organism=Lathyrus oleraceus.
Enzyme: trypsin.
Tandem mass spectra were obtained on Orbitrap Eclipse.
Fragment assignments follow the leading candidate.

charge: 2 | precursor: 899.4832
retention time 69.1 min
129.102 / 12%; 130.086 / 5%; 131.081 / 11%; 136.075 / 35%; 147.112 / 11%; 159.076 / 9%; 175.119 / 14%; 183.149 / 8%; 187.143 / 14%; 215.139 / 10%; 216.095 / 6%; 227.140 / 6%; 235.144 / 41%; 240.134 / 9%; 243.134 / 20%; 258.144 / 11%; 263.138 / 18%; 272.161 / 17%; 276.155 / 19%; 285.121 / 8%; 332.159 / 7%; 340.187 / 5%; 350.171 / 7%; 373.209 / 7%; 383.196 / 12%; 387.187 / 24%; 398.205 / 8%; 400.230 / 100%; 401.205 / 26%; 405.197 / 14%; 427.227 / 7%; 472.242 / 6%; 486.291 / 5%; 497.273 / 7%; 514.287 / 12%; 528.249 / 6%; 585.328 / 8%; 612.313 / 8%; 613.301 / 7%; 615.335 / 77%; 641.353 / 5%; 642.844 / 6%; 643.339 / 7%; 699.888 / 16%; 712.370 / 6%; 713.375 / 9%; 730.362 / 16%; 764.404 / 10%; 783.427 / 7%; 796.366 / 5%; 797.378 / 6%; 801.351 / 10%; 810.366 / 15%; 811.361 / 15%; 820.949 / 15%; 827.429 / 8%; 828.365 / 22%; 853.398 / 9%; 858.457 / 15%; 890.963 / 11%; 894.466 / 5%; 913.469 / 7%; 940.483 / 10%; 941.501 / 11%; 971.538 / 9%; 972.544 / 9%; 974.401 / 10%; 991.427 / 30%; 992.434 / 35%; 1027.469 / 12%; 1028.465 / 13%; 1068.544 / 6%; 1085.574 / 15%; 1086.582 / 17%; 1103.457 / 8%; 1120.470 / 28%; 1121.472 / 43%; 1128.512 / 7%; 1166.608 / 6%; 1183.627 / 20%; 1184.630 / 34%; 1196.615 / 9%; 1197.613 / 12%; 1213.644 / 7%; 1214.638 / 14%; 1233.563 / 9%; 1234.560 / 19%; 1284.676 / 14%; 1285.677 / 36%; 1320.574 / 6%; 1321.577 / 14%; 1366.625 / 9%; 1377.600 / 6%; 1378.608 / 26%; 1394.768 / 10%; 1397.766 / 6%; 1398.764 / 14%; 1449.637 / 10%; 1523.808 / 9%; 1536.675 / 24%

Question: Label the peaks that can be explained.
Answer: 615.335 y5; 401.205 b4; 387.187 y3-H2O; 1183.627 b11; 276.155 y2; 272.161 b3; 1086.582 y9 M+1; 730.362 y6; 858.457 y7; 1085.574 y9; 405.197 y3; 1284.676 y11; 383.196 b4-H2O; 1197.613 y10-NH3 M+1; 514.287 b5; 129.102 y1-H2O; 258.144 y2-H2O; 147.112 y1; 890.963 precursor-NH3 2+; 131.081 a2; 972.544 y8 M+1; 1196.615 y10-NH3; 713.375 b7; 159.076 b2; 971.538 y8; 585.328 b6; 827.429 b8; 1213.644 y10; 373.209 a4; 427.227 int LAQN; 1068.544 y9-NH3; 1397.766 y12; 642.844 y11 2+; 1166.608 b11-NH3; 130.086 y1-NH3; 340.187 int PIE; 486.291 a5

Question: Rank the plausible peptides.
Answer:
1. SALELAQNIKDPIEEK	0.99

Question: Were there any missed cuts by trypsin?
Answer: Uncut after K10; total 1.

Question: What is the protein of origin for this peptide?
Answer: Protein FLUORESCENT IN BLUE LIGHT, chloroplastic (KIW84_045689, A0A9D5AX20, Pisum sativum), residues 212 to 227.

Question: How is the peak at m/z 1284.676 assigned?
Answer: m/z 1284.676: y11, the last 11 residues (AQNIKDPIEEK), charge 1+.